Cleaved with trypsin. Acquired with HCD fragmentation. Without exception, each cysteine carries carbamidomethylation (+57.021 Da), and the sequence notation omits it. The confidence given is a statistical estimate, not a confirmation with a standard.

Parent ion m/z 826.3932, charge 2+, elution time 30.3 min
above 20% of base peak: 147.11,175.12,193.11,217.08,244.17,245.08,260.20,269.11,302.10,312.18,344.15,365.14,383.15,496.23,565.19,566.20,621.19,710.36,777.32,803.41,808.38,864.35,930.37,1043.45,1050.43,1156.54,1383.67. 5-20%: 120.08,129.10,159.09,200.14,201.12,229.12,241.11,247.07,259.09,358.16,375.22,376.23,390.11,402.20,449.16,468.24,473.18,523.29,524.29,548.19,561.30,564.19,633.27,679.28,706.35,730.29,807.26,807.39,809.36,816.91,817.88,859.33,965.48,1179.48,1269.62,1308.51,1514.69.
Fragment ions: 175.12 -> y1 +R, 312.18 -> y2 +H, 730.29 -> y5 +CEE, 859.33 -> y6 +E, 930.37 -> y7 +A, 1043.45 -> y8 +L, 1156.54 -> y9 +L, 1269.62 -> y10 +I, 1383.67 -> y11 +N, 1514.69 -> y12 +M, 269.11 -> b2 +HM, 383.15 -> b3 +N, 496.23 -> b4 +I, 365.14 -> b3-H2O, 241.11 -> a2, 468.24 -> a4, 817.88 -> precursor-NH3²⁺
Proposed sequence: HMNILLAECEEHR
Confidence in the match: 99%
Chemical formula: C68H110N22O22S2
Monoisotopic mass: 1650.7606 Da
Bonds covered: 10 of 12
Measured neutral mass: 1650.772 Da
Probably mixed in: DEVEEWSGSCNDPK (2+), giving 147.11 -> y1, 244.17 -> y2, 245.08 -> b2, 344.15 -> b3, 473.18 -> b4, 633.27 -> y5, 777.32 -> y7, 864.35 -> y8, 1050.43 -> y9, 1179.48 -> y10, 1308.51 -> y11